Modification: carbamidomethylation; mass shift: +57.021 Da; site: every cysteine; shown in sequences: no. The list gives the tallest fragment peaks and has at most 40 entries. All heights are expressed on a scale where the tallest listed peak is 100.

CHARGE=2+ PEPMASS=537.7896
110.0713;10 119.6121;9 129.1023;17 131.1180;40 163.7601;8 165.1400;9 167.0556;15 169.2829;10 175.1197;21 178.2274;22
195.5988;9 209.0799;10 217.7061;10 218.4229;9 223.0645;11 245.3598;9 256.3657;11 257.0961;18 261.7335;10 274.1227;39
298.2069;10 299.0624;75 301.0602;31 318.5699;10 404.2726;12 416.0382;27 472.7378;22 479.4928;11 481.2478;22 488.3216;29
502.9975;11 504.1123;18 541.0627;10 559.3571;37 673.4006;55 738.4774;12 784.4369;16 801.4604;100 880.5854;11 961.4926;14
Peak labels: y1 (175.1197); b2 (274.1227); y8-NH3 2+ (472.7378); y8 2+ (481.2478); y4 (488.3216); y5 (559.3571); y6 (673.4006); y7-NH3 (784.4369); y7 (801.4604); y8 (961.4926)
Likeliest peptide: LCQNASLLR [0.99]
Elemental formula: C44H79N15O14S
Monoisotopic mass: 1073.5652 Da
Backbone bonds with an ion: 6 of 8
Precursor neutral mass: 1073.565 Da
Residues the ladder does not order: S6-L8

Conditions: Sample: Plasmodium berghei ANKA. Conditions of this sample: strain: ANKA. Proteolysis: trypsin. The spectra were recorded on Orbitrap Fusion Lumos.